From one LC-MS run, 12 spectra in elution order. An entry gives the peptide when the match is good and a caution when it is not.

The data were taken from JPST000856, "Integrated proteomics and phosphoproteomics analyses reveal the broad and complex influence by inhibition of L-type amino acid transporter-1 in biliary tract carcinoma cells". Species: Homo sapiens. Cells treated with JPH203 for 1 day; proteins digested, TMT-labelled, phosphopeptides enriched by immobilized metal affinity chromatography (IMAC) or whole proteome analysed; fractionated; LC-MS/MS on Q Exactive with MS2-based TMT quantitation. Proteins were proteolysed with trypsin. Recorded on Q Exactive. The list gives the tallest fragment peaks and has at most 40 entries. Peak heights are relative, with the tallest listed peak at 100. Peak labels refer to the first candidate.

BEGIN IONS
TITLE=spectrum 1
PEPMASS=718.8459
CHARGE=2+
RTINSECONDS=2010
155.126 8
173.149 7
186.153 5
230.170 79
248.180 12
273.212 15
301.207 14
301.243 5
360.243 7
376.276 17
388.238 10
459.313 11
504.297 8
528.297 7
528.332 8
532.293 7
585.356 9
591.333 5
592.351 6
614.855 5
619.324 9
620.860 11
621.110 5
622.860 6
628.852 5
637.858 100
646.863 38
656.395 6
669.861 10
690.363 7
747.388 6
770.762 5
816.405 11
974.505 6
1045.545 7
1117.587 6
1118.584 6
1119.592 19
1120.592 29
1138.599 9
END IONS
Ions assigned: 230.17 (tag ion), 273.21 (a1), 301.21 (b1), 360.24 (a2), 376.28 (y1), 388.24 (b2), 459.31 (y2-CH4SO), 504.30 (a4), 532.29 (b4), 591.33 (a5), 619.32 (b5), 669.86 (precursor-H3PO4²⁺), 690.36 (b6), 747.39 (b7), 816.41 (b8-H3PO4)
Possible peptides:
- [TMT6plex]-ASGSSAGS[Phospho]M[Oxidation]K[TMT6plex] (near certain)
Intensity explained: 39%
Cleavages seen: 7 of 9
Organism: Homo sapiens
Residues the ladder does not order: G3-S4, S8-M9

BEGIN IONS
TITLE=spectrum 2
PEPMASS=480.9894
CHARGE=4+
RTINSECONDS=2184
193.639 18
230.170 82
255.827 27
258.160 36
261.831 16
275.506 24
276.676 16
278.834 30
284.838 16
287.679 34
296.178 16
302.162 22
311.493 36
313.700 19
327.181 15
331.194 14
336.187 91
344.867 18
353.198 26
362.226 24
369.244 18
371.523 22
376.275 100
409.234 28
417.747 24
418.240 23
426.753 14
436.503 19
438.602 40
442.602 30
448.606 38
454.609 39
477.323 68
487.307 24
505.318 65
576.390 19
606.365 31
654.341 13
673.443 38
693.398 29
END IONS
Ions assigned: 193.64 (b1²⁺), 230.17 (tag ion), 261.83 (b5³⁺), 276.68 (b3-H2O²⁺), 376.28 (y1), 426.75 (b6-H3PO4²⁺), 487.31 (y2-H2O), 505.32 (y2), 606.37 (y3), 693.40 (y4)
Possible peptides:
- [TMT6plex]-RPSGRS[Phospho]PT[Phospho]STEK[TMT6plex] (long shot)
- [TMT6plex]-RPS[Phospho]GRSPT[Phospho]STEK[TMT6plex] (long shot)
- [TMT6plex]-RPS[Phospho]GRS[Phospho]PTSTEK[TMT6plex] (long shot)
- [TMT6plex]-RPSGRS[Phospho]PTS[Phospho]TEK[TMT6plex] (long shot)
The site of the modification is ambiguous.
Organism: Homo sapiens

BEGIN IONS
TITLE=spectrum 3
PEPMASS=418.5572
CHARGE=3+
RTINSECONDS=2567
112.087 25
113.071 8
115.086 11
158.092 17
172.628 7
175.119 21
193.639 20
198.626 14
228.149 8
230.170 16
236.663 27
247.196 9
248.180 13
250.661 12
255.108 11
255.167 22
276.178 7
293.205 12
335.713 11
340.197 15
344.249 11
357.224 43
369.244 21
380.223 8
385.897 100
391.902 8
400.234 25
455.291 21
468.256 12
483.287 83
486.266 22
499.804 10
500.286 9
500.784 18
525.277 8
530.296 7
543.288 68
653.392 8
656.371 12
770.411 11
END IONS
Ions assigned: 112.09 (R-NH3 immonium), 158.09 (y1-NH3), 175.12 (y1), 193.64 (b1²⁺), 230.17 (tag ion), 250.66 (b2²⁺), 335.71 (b4²⁺), 357.22 (y3-H3PO4), 385.90 (precursor-H3PO4³⁺), 400.23 (b5²⁺), 483.29 (b2-NH3), 486.27 (y4-H3PO4), 543.29 (y5-H3PO4), 653.39 (b4-NH3), 656.37 (y6-H3PO4), 770.41 (y7-H3PO4)
Possible peptides:
- [TMT6plex]-RNLGELS[Phospho]R (near certain)
Intensity explained: 62%
Cleavages seen: 5 of 7
Organism: Homo sapiens
Residues the ladder does not order: L3-G4, L6-S7

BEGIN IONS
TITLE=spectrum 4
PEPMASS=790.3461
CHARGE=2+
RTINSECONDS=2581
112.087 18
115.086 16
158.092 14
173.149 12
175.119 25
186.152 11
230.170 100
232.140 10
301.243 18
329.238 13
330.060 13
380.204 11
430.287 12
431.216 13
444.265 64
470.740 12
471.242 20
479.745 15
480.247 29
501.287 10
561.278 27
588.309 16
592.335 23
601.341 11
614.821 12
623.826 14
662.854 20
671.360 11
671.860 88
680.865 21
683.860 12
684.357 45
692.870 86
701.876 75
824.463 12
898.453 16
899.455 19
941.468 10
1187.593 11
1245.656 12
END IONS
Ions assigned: 112.09 (R-NH3 immonium), 158.09 (y1-NH3), 175.12 (y1), 230.17 (tag ion), 232.14 (y2), 301.24 (a1), 329.24 (b1), 444.27 (b2), 501.29 (b3), 561.28 (y5-H3PO4)
Possible peptides:
- [TMT6plex]-VDGPRS[Phospho]PS[Phospho]YGR (very likely)
Intensity explained: 31%
Cleavages seen: 5 of 10
Organism: Homo sapiens
Residues the ladder does not order: P4-Y9

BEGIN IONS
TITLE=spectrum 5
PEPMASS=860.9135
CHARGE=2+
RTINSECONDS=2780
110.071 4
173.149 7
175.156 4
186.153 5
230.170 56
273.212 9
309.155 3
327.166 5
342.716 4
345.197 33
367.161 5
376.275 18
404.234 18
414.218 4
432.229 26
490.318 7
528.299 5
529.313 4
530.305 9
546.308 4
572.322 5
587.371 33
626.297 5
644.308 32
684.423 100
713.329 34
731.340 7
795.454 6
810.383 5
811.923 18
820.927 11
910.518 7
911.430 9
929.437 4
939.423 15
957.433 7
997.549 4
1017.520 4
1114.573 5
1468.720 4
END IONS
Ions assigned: 230.17 (tag ion), 309.16 (internal PPN), 345.20 (b1), 376.28 (y1), 404.23 (a2), 414.22 (b2-H2O), 432.23 (b2), 490.32 (y2), 587.37 (y3), 626.30 (b4-H2O), 644.31 (b4), 684.42 (y4), 713.33 (b5-H3PO4), 795.45 (y5-H2O), 810.38 (b6-H3PO4), 811.92 (precursor-H3PO4²⁺), 910.52 (y6), 939.42 (b7-H3PO4)
Possible peptides:
- [TMT6plex]-DSPDS[Phospho]PEPPNK[TMT6plex] (near certain)
Intensity explained: 77%
Cleavages seen: 8 of 10
Organism: Homo sapiens
Residues the ladder does not order: P3-D4, P6-E7

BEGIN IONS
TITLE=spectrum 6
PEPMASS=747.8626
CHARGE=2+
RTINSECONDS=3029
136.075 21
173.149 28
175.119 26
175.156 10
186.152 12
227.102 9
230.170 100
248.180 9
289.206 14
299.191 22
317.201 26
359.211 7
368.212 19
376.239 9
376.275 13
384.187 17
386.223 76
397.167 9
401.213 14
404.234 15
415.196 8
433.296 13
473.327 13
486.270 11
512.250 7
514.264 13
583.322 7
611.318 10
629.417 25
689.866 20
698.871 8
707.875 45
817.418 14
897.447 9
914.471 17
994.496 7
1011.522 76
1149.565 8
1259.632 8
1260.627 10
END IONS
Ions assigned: 136.08 (Y immonium), 175.12 (y1), 227.10 (internal PE), 230.17 (tag ion), 289.21 (a1), 317.20 (b1), 384.19 (y3-NH3), 386.22 (b2-H3PO4), 401.21 (y3), 415.20 (internal PPGY), 512.25 (internal PPPGY), 514.26 (internal PPGYV), 611.32 (internal PPPGYV), 698.87 (precursor-H3PO4²⁺), 817.42 (y7), 897.45 (y8-NH3), 914.47 (y8), 994.50 (y9-NH3), 1011.52 (y9)
Possible peptides:
- [TMT6plex]-SS[Phospho]PPPGYVPER (toss-up)
- [TMT6plex]-S[Phospho]SPPPGYVPER (long shot)
The site of the modification is ambiguous.
Organism: Homo sapiens

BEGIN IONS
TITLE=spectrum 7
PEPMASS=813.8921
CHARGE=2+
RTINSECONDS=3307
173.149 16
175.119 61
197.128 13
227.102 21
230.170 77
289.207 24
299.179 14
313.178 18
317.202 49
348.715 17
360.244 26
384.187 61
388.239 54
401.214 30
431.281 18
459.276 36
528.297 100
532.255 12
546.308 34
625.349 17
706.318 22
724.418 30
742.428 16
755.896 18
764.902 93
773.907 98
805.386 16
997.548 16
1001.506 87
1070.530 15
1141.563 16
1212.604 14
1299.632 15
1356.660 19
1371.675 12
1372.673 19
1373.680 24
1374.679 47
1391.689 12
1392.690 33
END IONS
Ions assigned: 175.12 (y1), 197.13 (internal PV), 227.10 (internal PE), 230.17 (tag ion), 289.21 (a1), 317.20 (b1), 360.24 (a2), 384.19 (y3-NH3), 388.24 (b2), 401.21 (y3), 431.28 (a3), 459.28 (b3), 528.30 (b4-H3PO4), 532.26 (y4), 625.35 (b5-H3PO4), 706.32 (y6), 724.42 (b6-H3PO4), 764.90 (precursor-H3PO4²⁺), 805.39 (y7), 997.55 (b9-H3PO4), 1001.51 (y9), 1070.53 (y10-H3PO4), 1141.56 (y11-H3PO4), 1212.60 (y12-H3PO4)
Possible peptides:
- [TMT6plex]-SAAS[Phospho]PVVSSMPER (near certain)
Intensity explained: 69%
Cleavages seen: 9 of 12
Organism: Homo sapiens
Residues the ladder does not order: P5-V6, P11-E12

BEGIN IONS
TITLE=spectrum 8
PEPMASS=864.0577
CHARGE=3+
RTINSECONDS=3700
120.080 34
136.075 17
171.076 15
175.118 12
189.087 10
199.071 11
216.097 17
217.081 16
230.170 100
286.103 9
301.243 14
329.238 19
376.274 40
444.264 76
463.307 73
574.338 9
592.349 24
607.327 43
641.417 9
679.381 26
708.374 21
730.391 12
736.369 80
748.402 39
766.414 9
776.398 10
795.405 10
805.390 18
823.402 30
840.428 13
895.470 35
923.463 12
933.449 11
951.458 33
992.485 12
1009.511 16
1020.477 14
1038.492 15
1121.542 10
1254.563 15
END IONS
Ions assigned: 120.08 (F immonium), 136.08 (Y immonium), 171.08 (internal ST-H2O), 189.09 (internal ST), 199.07 (internal ES-H2O), 216.10 (internal SQ), 217.08 (internal ES), 230.17 (tag ion), 301.24 (a1), 329.24 (b1), 376.27 (y1), 444.26 (b2), 463.31 (y2), 574.34 (y3-H2O), 592.35 (y3), 607.33 (b3), 679.38 (y4), 708.37 (a4), 736.37 (b4), 748.40 (y5-H3PO4), 795.41 (a5), 805.39 (b5-H2O), 823.40 (b5), 895.47 (y6-H3PO4), 923.46 (a6), 933.45 (b6-H2O), 951.46 (b6), 1009.51 (y7-H3PO4), 1020.48 (b7-H2O), 1038.49 (b7), 1254.56 (b9)
Possible peptides:
- [TMT6plex]-VDYESQSTDTQNFS[Phospho]SESK[TMT6plex] (very likely)
Intensity explained: 90%
Cleavages seen: 12 of 17
Organism: Homo sapiens
Residues the ladder does not order: T8-D9, T10-S14

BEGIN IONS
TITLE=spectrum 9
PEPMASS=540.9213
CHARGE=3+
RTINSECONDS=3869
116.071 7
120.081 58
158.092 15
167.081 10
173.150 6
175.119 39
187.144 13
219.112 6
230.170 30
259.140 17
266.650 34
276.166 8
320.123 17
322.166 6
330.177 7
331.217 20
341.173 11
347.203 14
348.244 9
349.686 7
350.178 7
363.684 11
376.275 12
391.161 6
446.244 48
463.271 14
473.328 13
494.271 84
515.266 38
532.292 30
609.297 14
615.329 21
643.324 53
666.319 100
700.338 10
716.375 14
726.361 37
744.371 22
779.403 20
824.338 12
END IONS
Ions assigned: 120.08 (F immonium), 158.09 (y1-NH3), 175.12 (y1), 219.11 (internal FA), 230.17 (tag ion), 259.14 (y2-NH3), 276.17 (y2), 320.12 (internal GDF), 330.18 (y3-NH3), 331.22 (b1), 347.20 (y3), 391.16 (internal GDFA), 446.24 (b2), 494.27 (y4), 515.27 (b3-H3PO4), 609.30 (y5), 643.32 (b4-H3PO4), 666.32 (y6), 744.37 (b5-H3PO4), 779.40 (y7), 824.34 (b5-H2O)
Possible peptides:
- [TMT6plex]-TDS[Phospho]QTIGDFATR (near certain)
Intensity explained: 70%
Cleavages seen: 9 of 11
Organism: Homo sapiens
Residues the ladder does not order: S3-T5

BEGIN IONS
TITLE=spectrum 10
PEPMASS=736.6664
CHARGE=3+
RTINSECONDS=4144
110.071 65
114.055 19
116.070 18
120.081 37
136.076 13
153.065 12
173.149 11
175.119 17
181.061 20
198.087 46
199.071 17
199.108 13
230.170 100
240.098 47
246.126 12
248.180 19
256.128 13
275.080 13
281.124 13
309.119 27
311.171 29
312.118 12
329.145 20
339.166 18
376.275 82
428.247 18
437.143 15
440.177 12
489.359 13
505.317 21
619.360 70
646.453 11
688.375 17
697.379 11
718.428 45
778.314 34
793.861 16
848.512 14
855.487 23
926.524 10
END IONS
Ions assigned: 110.07 (H immonium), 114.06 (b1), 230.17 (tag ion), 312.12 (b3-H3PO4), 376.28 (y1), 428.25 (y5²⁺), 440.18 (b4-H3PO4), 505.32 (y2), 619.36 (y3), 718.43 (y4), 855.49 (y5), 926.52 (y6)
Possible peptides:
- [Acetyl]-AES[Phospho]QLNC[Carbamidomethyl]LDEAHVNEK[TMT6plex] (near certain)
Intensity explained: 47%
Cleavages seen: 7 of 15
Organism: Homo sapiens
Residues the ladder does not order: E2-E10

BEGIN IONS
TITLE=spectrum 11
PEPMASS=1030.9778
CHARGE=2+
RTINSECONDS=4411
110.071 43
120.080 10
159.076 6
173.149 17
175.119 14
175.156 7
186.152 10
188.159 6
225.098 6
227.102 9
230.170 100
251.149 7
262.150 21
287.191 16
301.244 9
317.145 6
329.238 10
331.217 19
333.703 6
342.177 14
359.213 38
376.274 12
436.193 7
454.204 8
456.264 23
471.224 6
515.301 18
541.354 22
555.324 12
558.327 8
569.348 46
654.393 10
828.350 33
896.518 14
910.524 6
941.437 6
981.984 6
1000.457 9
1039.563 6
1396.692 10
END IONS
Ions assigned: 110.07 (H immonium), 120.08 (F immonium), 159.08 (y2-H3PO4), 230.17 (tag ion), 317.15 (y4-H3PO4), 331.22 (a1), 359.21 (b1), 454.20 (y5-H3PO4), 456.26 (b2), 471.22 (internal PPFE), 541.35 (a3), 569.35 (b3), 910.52 (b6), 981.98 (precursor-H3PO4²⁺), 1039.56 (b7), 1396.69 (b10)
Possible peptides:
- [TMT6plex]-EPLPPFENQDIHSAS[Phospho]A (very likely)
- [TMT6plex]-EPLPPFENQDIHS[Phospho]ASA (long shot)
The site of the modification is ambiguous.
Intensity explained: 56%
Cleavages seen: 6 of 15
Organism: Homo sapiens
Residues the ladder does not order: P4-F6, N8-D10, I11-A16

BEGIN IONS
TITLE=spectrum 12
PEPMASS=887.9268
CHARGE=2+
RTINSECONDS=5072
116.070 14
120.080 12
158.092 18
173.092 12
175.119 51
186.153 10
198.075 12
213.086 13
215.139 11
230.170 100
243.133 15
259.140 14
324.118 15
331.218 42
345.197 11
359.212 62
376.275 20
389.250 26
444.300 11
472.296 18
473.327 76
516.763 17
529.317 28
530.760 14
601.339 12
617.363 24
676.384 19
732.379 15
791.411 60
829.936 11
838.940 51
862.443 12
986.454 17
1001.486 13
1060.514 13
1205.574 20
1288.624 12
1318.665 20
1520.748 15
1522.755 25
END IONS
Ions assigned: 120.08 (F immonium), 158.09 (y1-NH3), 175.12 (y1), 215.14 (internal LT), 230.17 (tag ion), 243.13 (internal EL), 259.14 (y2-NH3), 331.22 (a1), 359.21 (b1), 389.25 (y3), 444.30 (a2), 472.30 (b2), 529.32 (b3), 617.36 (y5), 676.38 (b4), 791.41 (b5), 838.94 (precursor-H3PO4²⁺), 862.44 (b6), 1001.49 (y9-H3PO4), 1060.51 (b8-H3PO4), 1205.57 (y11-H3PO4), 1288.62 (b10-H3PO4), 1318.67 (y12-H3PO4)
Possible peptides:
- [TMT6plex]-ELGFDAS[Phospho]EVELTR (near certain)
Intensity explained: 68%
Cleavages seen: 9 of 12
Organism: Homo sapiens
Residues the ladder does not order: S7-E8, V9-E10, L11-T12